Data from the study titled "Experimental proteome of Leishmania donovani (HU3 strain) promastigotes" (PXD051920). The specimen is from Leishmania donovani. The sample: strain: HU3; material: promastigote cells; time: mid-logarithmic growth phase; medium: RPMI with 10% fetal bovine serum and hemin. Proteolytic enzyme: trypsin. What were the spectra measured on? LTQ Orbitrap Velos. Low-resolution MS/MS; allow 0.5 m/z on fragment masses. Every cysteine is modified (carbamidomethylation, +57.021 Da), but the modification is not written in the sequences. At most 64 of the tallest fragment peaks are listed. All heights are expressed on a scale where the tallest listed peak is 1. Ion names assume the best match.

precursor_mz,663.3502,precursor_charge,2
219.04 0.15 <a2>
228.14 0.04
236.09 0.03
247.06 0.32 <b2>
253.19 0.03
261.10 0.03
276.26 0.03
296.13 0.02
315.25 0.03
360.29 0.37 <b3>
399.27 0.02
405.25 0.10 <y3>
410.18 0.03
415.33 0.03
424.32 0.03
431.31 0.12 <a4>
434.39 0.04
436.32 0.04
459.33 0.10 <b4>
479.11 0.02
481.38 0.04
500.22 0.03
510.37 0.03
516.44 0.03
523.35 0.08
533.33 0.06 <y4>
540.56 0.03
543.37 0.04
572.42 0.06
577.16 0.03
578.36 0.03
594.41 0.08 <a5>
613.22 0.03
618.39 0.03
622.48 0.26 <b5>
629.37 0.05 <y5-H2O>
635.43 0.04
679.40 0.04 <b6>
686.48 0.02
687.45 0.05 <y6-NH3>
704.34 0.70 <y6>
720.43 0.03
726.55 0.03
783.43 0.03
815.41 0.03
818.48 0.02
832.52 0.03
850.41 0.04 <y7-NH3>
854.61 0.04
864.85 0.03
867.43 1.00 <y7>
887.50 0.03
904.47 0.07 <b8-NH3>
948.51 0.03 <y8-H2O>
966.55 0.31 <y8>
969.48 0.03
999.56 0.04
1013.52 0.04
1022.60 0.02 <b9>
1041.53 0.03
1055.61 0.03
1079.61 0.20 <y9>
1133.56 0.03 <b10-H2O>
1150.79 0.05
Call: VFLVYGNQTER (confidence 99%)
Modified residues: none
Calculated monoisotopic mass: 1324.6776 Da
Error: +6.3 ppm
Bond coverage: 8 of 10
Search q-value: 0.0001
Precursor neutral mass: 1324.686 Da
Residues whose order the peaks leave open: V1-F2, E10-R11